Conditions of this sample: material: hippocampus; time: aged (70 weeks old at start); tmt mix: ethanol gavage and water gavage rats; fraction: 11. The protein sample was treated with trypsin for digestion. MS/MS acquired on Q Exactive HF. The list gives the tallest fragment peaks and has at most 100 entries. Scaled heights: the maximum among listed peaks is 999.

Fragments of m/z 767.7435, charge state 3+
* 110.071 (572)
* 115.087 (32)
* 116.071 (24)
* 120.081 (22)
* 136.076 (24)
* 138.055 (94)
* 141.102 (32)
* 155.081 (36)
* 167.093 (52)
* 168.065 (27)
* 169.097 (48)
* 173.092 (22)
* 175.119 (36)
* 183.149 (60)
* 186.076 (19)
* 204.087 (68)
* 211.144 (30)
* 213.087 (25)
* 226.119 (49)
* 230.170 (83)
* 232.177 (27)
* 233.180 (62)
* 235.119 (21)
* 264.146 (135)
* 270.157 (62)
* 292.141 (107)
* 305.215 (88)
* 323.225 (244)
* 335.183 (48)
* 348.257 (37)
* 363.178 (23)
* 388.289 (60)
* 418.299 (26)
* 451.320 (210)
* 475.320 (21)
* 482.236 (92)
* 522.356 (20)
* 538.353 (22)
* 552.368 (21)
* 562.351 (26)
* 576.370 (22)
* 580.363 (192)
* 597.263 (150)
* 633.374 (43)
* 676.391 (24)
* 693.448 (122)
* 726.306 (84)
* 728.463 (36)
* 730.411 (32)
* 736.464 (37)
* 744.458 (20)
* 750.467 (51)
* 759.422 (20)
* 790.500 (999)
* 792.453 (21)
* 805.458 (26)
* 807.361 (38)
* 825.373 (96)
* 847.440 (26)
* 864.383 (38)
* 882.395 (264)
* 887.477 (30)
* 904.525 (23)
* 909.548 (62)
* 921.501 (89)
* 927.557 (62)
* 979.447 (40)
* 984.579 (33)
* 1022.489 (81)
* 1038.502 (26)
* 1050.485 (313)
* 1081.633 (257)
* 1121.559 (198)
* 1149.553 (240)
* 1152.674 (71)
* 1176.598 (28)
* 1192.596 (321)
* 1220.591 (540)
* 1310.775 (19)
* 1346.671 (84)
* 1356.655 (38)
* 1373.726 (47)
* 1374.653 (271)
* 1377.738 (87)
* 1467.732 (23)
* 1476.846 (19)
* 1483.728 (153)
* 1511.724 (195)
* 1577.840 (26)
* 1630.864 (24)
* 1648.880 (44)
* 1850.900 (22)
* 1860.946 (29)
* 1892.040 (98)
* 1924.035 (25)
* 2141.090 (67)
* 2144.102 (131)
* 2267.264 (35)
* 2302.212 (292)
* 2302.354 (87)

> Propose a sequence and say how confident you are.
  [+42.0106]-ARPDDEVGPAVAPGHPLEK[+304.2071], confident, 99%

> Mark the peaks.
110.071 = imm H, 141.102 = int. PA-CO, 155.081 = int. GP, 169.097 = int. PA, 183.149 = int. PL-CO, 211.144 = int. PL, 213.087 = int. PD, 226.119 = int. GPA, 235.119 = int. HP, 270.157 = b2, 292.141 = int. PGH, 305.215 = intact tag, 363.178 = int. APGH, 451.320 = y1, 482.236 = b4, 562.351 = y2-H2O, 580.363 = y2, 597.263 = b5, 693.448 = y3, 726.306 = b6, 730.411 = y12-NH3^2, 790.500 = y4, 807.361 = b7-H2O, 825.373 = b7, 864.383 = b8-H2O, 882.395 = b8, 909.548 = y5-H2O, 927.557 = y5, 979.447 = b9, 984.579 = y6, 1022.489 = a10, 1050.485 = b10, 1081.633 = y7, 1121.559 = a11, 1149.553 = b11, 1152.674 = y8, 1192.596 = a12, 1220.591 = b12, 1346.671 = a14, 1356.655 = b14-H2O, 1374.653 = b14, 1476.846 = y12, 1483.728 = a15, 1511.724 = b15, 1850.900 = b18

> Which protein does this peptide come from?
Choline/ethanolamine transporter FLVCR1 (Flvcr1, M0RB11), residues 2 to 20 (shared; other genes: 1).

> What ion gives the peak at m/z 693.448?
The m/z 693.448 peak is y3, meaning the last 3 residues (LEK), charge 1+.